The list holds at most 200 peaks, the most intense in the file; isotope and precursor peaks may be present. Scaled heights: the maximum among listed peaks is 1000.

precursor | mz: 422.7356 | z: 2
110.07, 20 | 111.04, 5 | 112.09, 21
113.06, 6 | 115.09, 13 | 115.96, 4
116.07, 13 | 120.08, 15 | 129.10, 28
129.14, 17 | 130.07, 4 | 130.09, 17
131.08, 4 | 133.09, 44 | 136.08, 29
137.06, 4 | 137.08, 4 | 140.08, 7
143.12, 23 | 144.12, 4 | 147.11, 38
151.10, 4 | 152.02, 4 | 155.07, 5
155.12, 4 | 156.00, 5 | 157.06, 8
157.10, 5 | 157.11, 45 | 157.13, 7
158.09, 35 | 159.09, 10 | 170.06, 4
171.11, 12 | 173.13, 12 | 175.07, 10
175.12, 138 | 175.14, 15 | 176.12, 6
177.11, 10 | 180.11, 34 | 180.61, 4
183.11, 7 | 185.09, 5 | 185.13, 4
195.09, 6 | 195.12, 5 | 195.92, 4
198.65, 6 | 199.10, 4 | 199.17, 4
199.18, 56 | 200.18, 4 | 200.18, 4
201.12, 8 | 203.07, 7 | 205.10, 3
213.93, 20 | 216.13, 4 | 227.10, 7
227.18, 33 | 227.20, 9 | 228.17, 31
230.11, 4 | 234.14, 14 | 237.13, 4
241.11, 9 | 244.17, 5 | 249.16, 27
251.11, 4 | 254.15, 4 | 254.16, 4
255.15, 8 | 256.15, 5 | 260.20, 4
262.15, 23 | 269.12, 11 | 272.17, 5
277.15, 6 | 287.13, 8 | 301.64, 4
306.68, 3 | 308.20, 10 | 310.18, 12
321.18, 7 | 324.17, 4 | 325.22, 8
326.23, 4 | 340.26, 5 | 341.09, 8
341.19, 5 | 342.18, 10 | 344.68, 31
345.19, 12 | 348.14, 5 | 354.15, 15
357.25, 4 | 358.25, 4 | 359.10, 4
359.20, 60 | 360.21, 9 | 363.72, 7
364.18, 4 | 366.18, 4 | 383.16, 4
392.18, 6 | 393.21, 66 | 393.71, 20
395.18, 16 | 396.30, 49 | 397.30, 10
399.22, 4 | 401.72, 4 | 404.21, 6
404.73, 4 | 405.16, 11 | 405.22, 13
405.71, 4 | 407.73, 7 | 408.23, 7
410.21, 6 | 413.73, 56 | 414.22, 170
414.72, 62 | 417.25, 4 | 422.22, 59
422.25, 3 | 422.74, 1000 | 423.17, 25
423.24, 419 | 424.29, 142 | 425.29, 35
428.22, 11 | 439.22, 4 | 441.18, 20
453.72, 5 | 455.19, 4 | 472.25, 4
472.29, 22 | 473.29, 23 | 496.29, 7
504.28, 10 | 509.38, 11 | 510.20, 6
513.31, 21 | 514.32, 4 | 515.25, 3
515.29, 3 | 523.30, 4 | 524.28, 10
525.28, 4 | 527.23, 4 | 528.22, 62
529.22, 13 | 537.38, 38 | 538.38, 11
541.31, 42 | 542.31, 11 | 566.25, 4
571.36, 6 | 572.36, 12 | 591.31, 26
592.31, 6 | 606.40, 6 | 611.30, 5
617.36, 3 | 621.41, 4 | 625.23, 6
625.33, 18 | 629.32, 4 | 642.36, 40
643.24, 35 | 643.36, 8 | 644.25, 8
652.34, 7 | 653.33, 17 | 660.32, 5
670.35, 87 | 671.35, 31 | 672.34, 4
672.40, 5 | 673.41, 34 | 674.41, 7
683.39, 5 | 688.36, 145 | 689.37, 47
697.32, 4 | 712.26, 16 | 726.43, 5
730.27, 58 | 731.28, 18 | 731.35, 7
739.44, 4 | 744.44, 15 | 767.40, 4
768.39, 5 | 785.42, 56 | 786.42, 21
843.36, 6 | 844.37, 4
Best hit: RSPSLER
Est. probability: 0.90
Other possibilities: none close
Mods: none
Elemental formula: C34H61N13O12
Matched intensity: 54%
Backbone bonds with an ion: 5 of 6
Precursor neutral mass: 843.457 Da
Annotation: parent^2 422.74, parent^2 M+1 423.24, parent-NH3^2 414.22, y6 688.36, y1 175.12, b6 670.35, parent-NH3^2 M+1 414.72, parent-H2O^2 413.73, y6 M+1 689.37, y1-H2O 157.11, b5 541.31, a6 642.36, y1-NH3 158.09, y6^2 344.68, b6 M+1 671.35, b5-H2O^2 262.15, immonium R-NH3 112.09, a5 513.31, b6-NH3 653.33, y6^2 M+1 345.19, b5 M+1 542.31, b4 428.22, y4 504.28, b5-NH3 524.28, a6 M+1 643.36, y2-NH3 287.13, b6-H2O 652.34, y1 M+1 176.12, b3 341.19, b5-H2O 523.30, y3 417.25, a5 M+1 514.32, b5-NH3 M+1 525.28, b3-NH3 324.17

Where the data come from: Material from Mus musculus was analysed. The sample: strain: CM+ leukemia cells (Cbfb+/56M, Mx1-Cre+), mixed C57BL/6;129S background; material: leukemia cells, nuclear lysate; health: acute myeloid leukemia; treatment: entinostat; time: 24 h; extract: anti-RUNX1 immunoprecipitation. Digestion of the proteins employed trypsin. MS2 spectra: HCD, acquired on Orbitrap Fusion Lumos.